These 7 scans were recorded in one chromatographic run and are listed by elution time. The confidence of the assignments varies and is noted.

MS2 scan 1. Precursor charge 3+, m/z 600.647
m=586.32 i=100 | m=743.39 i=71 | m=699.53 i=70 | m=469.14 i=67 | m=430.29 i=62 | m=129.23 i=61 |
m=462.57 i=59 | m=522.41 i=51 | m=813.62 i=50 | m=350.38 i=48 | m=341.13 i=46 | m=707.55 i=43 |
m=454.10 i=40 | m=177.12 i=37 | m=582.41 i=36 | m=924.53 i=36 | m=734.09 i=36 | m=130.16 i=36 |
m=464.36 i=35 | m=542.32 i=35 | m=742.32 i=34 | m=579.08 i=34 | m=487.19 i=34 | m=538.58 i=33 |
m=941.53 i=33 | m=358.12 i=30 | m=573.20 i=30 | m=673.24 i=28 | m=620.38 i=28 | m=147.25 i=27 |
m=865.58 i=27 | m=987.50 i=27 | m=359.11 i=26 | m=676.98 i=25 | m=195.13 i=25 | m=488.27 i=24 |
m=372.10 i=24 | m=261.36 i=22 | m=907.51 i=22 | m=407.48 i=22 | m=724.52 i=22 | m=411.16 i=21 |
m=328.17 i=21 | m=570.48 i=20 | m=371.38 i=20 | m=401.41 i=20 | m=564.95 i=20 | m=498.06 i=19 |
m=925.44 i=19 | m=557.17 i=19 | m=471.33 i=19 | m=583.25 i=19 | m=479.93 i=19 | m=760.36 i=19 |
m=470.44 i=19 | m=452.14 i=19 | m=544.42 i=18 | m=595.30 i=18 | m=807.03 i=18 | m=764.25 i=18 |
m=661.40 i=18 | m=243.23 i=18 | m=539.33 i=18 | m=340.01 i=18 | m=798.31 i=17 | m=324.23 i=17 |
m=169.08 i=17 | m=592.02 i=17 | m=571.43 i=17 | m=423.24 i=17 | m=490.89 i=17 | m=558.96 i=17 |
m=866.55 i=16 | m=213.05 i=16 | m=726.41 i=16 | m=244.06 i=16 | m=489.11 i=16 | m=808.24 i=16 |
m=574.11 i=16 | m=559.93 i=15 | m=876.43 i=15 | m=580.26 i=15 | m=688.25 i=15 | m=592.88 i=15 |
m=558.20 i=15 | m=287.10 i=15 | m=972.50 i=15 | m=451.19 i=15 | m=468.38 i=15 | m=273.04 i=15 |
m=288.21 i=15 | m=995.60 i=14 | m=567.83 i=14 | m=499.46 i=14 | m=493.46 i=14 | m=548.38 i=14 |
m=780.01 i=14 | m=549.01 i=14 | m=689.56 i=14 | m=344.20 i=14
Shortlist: no reliable match

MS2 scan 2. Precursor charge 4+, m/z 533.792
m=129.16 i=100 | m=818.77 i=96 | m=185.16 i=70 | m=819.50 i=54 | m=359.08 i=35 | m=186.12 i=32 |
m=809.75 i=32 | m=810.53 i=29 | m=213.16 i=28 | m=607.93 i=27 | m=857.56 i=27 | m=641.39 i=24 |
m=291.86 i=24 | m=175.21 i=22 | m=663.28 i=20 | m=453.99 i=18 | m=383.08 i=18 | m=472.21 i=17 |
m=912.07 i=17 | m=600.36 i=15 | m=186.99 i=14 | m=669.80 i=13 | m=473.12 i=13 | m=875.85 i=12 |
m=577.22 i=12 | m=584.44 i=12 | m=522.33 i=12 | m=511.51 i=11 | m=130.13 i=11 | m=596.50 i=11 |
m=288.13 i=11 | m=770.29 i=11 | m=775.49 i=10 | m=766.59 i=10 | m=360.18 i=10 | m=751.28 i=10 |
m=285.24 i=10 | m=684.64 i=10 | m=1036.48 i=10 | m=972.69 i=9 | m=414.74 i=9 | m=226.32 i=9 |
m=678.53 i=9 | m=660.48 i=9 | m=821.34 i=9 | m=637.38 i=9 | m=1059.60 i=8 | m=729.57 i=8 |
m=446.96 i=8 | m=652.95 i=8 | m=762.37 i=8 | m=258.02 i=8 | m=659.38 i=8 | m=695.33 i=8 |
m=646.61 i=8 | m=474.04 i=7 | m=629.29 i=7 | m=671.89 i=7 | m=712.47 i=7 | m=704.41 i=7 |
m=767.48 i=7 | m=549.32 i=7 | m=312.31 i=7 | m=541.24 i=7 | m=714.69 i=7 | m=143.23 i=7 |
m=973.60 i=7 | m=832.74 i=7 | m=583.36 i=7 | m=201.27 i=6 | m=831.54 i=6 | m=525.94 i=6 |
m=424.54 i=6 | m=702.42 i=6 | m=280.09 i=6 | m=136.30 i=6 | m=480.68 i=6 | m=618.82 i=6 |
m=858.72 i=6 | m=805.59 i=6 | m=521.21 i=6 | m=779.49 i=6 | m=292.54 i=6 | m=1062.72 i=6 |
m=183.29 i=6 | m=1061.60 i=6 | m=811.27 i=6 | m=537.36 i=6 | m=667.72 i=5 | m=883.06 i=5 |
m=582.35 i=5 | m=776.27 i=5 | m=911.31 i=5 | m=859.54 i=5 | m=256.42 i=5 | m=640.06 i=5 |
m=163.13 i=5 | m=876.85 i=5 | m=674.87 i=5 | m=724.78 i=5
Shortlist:
1. LVVGKPGLDGHSN(deam)GAEQIALR [95%]
Elemental formula: C92H154N28O30
Theoretical neutral mass: 2131.1386 Da
Source protein: Protein meaA (KEC54_01200, A0AAX3WFR7)
Position in protein: 533-553
Residues whose order the peaks leave open: L1-V2, G4-K5, G7-L8, D9-H11, G14-A15
Peak identities: 818.77 y16++, 185.16 a2, 359.08 y3, 213.16 b2, 607.93 y18+++, 857.56 y8, 175.21 y1, 383.08 b8++, 472.21 y4, 600.36 y5, 288.13 y2, 770.29 y15++, 360.18 y3 iso1, 972.69 y9, 1059.60 y10, 729.57 y6, 312.31 b3, 973.60 y9 iso1, 702.42 b15++, 858.72 y8 iso1, 537.36 b11++

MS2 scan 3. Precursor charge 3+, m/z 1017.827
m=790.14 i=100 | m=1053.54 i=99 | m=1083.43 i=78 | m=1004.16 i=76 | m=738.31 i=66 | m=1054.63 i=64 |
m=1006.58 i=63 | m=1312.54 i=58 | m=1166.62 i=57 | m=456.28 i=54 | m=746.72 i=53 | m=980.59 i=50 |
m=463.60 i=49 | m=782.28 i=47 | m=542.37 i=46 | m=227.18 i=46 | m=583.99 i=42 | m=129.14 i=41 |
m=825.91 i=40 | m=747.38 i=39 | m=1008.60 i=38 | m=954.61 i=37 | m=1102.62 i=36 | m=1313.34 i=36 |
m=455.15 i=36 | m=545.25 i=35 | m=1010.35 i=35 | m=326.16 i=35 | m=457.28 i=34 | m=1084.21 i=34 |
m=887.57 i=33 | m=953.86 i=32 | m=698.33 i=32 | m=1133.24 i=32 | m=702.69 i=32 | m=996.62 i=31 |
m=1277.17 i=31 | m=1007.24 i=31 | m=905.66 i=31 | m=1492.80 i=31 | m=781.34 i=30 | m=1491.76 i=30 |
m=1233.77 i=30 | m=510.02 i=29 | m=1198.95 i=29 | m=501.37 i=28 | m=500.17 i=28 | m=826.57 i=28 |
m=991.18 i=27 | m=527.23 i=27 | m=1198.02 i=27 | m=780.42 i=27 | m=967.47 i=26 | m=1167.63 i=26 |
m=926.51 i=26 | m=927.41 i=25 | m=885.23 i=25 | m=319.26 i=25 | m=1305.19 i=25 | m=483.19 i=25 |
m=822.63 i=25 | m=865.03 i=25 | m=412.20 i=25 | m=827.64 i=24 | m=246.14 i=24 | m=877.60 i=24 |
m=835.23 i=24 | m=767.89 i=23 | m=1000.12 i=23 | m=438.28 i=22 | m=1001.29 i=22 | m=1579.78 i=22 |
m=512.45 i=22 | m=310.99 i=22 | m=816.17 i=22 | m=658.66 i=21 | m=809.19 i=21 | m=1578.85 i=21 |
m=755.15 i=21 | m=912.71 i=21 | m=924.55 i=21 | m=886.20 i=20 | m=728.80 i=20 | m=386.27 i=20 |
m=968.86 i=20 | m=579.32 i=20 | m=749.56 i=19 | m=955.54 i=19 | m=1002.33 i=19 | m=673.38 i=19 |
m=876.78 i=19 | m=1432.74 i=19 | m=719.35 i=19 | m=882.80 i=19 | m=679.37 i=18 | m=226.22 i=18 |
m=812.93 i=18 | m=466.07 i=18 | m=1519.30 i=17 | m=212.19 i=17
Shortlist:
1. AADK(carb)ASAETMPGSNVSPEVLGAVQNQHSGR [65%]
2. (carb)-AADKASAETMPGSNVSPEVLGAVQNQHSGR [5%]
Same sequence; the site is what is uncertain.
Peak identities (first sequence): 790.14 y15++, 1053.54 y10, 1054.63 y10 iso1, 1312.54 y26++, 1166.62 y11, 456.28 y4, 583.99 y11++, 698.33 y6, 1133.24 y22++, 996.62 y9, 1492.80 y14 iso1, 781.34 b16++, 1491.76 y14, 500.17 b5, 991.18 b20-H2O++, 527.23 y10++ or y15+++, 1198.02 y23++, 1167.63 y11 iso1, 319.26 y3, 483.19 b5-NH3, 822.63 y24+++, 412.20 b4-NH3, 1000.12 b20++, 438.28 y4-H2O, 1579.78 y15 iso1, 1578.85 y15, 728.80 b15-NH3++ or b15-H2O++, 968.86 y19++

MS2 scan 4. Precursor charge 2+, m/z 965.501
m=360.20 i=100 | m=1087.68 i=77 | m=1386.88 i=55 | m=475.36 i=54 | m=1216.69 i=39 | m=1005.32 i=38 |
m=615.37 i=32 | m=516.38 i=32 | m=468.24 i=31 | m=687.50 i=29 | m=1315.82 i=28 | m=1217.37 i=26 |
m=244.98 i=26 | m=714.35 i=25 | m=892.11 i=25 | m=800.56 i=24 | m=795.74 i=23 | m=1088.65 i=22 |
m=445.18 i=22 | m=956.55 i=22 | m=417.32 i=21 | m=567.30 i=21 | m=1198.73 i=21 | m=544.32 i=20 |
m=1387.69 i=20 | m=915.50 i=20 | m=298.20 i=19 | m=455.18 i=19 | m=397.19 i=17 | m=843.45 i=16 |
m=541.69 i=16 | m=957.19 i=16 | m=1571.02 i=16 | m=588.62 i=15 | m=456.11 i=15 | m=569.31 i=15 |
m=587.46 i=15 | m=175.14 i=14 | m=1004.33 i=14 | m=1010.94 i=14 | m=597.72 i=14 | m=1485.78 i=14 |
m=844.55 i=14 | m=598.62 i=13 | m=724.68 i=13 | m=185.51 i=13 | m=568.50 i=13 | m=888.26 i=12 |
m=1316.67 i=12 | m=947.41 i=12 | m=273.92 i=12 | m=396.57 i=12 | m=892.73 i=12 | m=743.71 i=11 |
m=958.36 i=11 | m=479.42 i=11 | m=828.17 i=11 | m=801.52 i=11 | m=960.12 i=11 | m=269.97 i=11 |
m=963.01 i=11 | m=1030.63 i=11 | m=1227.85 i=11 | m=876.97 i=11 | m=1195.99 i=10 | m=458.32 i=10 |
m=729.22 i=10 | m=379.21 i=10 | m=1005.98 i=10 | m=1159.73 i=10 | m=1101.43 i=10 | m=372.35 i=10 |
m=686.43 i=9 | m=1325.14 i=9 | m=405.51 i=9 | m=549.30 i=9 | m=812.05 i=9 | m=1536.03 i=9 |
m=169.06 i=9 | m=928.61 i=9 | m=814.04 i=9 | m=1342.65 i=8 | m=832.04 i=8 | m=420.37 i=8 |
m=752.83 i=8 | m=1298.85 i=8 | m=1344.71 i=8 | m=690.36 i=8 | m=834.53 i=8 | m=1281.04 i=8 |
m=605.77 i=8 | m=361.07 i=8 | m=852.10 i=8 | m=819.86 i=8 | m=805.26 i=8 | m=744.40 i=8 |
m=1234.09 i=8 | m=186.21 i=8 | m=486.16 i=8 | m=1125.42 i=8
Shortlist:
1. FPAEVAVEGDDIVIN(deam)GKR [98%]
Elemental formula: C85H136N22O29
Theoretical neutral mass: 1928.9844 Da
Residues whose order the peaks leave open: P2-E4, G16-K17
Peak identities: 360.20 y3, 1087.68 y10, 1386.88 y13, 475.36 y4, 1216.69 y11, 615.37 b6, 687.50 y6, 1315.82 y12, 714.35 b7, 892.11 y17++, 800.56 y7, 1088.65 y10 iso1, 445.18 b4, 956.55 prec-H2O++, 417.32 a4, 544.32 b5, 1387.69 y13 iso1, 915.50 y8, 298.20 b3-H2O, 843.45 b8, 587.46 a6, 175.14 y1, 1485.78 y14, 1316.67 y12 iso1, 801.52 y7 iso1, 1030.63 y9, 458.32 y4-NH3, 686.43 a7, 1342.65 b13, 361.07 y3 iso1

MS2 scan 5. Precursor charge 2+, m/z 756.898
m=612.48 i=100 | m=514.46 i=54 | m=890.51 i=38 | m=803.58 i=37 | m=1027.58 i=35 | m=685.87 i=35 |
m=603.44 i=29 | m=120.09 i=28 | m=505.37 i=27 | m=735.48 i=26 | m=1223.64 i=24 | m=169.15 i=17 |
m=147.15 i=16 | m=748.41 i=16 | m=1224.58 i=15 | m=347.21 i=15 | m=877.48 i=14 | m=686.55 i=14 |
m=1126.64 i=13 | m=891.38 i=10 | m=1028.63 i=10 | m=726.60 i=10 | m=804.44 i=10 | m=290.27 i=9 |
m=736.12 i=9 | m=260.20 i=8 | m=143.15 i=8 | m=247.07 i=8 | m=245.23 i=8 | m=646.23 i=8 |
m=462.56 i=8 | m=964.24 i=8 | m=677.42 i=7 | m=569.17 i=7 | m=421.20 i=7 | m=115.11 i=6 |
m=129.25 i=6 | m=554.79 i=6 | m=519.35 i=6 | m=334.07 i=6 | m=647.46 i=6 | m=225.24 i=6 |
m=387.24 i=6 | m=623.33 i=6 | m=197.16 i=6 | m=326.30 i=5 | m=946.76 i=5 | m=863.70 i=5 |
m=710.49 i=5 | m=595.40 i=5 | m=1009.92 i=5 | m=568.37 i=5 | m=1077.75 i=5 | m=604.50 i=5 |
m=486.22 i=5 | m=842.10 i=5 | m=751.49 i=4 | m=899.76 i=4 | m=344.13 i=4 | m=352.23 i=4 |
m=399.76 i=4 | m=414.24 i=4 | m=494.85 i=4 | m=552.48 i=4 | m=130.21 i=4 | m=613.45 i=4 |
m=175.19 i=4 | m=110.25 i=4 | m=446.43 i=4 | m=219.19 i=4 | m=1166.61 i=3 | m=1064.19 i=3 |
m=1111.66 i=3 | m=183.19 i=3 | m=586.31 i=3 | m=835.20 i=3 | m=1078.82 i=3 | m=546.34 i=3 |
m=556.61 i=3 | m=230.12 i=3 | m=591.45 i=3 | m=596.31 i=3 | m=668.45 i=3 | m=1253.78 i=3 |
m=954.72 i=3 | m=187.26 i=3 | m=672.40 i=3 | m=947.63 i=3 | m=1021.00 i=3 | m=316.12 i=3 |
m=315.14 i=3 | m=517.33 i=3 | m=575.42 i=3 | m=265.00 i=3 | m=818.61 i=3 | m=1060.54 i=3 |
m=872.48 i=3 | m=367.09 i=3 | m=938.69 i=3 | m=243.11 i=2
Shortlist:
1. (carb)-VFPVHSPMIDSIK [90%]
Elemental formula: C69H109N17O19S
Theoretical neutral mass: 1511.7806 Da
Source protein: Large ribosomal subunit protein bL19 (rplS, A9W963)
Position in protein: 75-87
Residues whose order the peaks leave open: P7-M8, I9-D10
Peak identities: 612.48 y11++, 514.46 y9++, 890.51 y8, 803.58 y7, 1027.58 y9, 685.87 y12++, 603.44 y11-H2O++, 120.09 immonium F, 505.37 y9-H2O++, 1223.64 y11, 147.15 y1, 1224.58 y11 iso1, 347.21 y3, 1126.64 y10, 891.38 y8 iso1, 1028.63 y9 iso1, 804.44 y7 iso1, 290.27 b2, 260.20 y2, 143.15 b1, 115.11 a1, 387.24 b3, 623.33 b5, 710.49 b6, 595.40 a5, 486.22 b4, 110.25 immonium H, 1166.61 b10, 1253.78 b11, 575.42 y5, 872.48 y8-H2O

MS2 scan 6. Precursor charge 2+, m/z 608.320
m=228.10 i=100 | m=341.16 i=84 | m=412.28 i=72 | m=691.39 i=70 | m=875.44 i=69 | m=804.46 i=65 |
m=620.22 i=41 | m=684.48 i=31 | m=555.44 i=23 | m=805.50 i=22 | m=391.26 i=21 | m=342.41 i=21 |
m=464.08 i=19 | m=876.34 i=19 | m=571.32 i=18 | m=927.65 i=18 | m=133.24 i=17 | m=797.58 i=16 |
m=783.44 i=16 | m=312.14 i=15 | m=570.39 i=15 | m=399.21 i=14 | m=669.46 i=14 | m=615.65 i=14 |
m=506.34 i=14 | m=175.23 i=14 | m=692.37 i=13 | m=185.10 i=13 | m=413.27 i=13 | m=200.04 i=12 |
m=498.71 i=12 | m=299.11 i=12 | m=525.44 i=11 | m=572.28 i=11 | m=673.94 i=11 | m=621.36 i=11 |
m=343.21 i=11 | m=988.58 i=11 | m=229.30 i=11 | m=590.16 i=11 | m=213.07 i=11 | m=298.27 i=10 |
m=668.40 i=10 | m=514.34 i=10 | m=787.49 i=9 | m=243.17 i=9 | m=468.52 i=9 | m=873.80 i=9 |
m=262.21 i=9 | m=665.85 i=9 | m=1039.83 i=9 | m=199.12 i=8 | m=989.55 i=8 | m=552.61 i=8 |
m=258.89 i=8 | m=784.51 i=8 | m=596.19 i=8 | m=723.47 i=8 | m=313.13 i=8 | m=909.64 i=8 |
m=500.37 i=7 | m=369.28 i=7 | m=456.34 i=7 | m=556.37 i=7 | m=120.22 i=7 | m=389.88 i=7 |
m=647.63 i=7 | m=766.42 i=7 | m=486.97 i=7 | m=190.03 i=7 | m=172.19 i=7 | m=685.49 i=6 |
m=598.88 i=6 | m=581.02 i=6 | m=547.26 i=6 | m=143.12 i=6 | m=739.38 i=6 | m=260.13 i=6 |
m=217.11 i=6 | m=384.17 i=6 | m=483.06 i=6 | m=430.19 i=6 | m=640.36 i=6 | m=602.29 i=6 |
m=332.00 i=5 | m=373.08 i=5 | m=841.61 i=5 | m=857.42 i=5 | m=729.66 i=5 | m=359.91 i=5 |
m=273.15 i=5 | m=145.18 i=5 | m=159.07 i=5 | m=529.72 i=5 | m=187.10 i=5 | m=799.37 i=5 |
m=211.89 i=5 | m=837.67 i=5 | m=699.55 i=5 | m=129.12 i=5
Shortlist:
1. (carb)-ALLAIANDESR [90%]
Elemental formula: C50H86N16O19
Theoretical neutral mass: 1214.6255 Da
Source protein: Small ribosomal subunit protein uS14 (rpsN, A9W4S7)
Position in protein: 26-36
Residues whose order the peaks leave open: A1-L2
Peak identities: 228.10 b2, 341.16 b3, 412.28 b4, 691.39 y6, 875.44 y8, 804.46 y7, 620.22 y5, 805.50 y7 iso1, 391.26 y3, 876.34 y8 iso1, 506.34 y4, 175.23 y1, 413.27 b4 iso1, 200.04 a2, 525.44 b5, 621.36 y5 iso1, 988.58 y9, 262.21 y2, 989.55 y9 iso1, 602.29 y5-H2O, 857.42 y8-H2O

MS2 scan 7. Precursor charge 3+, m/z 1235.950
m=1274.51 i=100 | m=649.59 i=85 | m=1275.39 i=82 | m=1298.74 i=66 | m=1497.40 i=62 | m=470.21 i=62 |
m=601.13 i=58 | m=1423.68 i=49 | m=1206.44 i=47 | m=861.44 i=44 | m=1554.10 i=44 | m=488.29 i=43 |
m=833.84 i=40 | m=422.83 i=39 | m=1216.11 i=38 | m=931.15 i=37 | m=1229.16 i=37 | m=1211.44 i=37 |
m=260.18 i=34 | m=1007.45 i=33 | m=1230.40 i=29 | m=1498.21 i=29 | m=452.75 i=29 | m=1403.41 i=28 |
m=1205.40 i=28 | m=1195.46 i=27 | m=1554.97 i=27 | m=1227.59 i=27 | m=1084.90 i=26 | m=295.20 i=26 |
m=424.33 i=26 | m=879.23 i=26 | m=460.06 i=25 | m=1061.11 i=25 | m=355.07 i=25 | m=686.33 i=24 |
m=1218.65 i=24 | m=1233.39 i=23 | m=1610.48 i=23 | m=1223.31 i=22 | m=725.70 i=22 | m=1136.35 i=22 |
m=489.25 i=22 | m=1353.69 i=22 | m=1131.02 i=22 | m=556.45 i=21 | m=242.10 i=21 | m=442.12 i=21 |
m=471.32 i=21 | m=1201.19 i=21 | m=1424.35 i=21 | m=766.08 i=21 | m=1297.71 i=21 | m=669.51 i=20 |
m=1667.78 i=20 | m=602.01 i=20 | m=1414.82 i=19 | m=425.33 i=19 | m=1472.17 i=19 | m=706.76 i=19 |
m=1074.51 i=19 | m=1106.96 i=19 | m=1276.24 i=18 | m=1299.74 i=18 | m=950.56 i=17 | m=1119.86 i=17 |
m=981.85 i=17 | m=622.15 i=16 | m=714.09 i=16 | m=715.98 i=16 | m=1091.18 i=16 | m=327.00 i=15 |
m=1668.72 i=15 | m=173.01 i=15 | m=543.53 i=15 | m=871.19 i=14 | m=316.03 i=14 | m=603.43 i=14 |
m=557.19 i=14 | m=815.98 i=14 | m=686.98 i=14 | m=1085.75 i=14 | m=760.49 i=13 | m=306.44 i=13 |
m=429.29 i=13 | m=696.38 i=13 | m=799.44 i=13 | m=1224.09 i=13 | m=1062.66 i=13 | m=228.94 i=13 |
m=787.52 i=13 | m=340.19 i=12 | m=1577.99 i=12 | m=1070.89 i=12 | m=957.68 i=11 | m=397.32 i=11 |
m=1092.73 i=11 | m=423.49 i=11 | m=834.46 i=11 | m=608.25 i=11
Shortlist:
1. N(deam)GSIDILFANIGELQSLYQTDDPDAAVAALREER [90%]
Elemental formula: C160H253N43O58
Theoretical neutral mass: 3704.8170 Da
Source protein: Adenosine kinase (BK022_13395, A0A1S1P509)
Position in protein: 207-240
Residues whose order the peaks leave open: N1-G2, I6-F8, A9-I11, G12-Y18, Q19-D22, P23-D24, A25-V27, A28-L30, R31-R34
Peak identities: 1274.51 y23++, 649.59 y12++, 470.21 b5-H2O, 601.13 b6 or y11++, 1423.68 y26++, 861.44 b8, 488.29 b5, 422.83 y7++, 260.18 b3, 1205.40 b22++, 295.20 y4++, 879.23 y16++, 242.10 b3-H2O, 471.32 b5-H2O iso1, 1297.71 y12, 1667.78 y30++, 173.01 b2, 543.53 y10++, 696.38 b7-H2O

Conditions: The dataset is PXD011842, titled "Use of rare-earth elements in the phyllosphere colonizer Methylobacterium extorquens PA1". The sample was prepared from Methylorubrum extorquens PA1. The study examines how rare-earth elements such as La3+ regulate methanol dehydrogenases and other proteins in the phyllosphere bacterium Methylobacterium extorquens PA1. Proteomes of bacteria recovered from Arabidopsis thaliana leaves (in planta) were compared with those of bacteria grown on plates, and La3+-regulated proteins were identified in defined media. Recorded for this sample: strain: PA1; material: bacterial cells. The digest was prepared with trypsin. Instrument: Orbitrap Fusion, HCD. Fragment masses are of low resolution, good to about 0.5 m/z.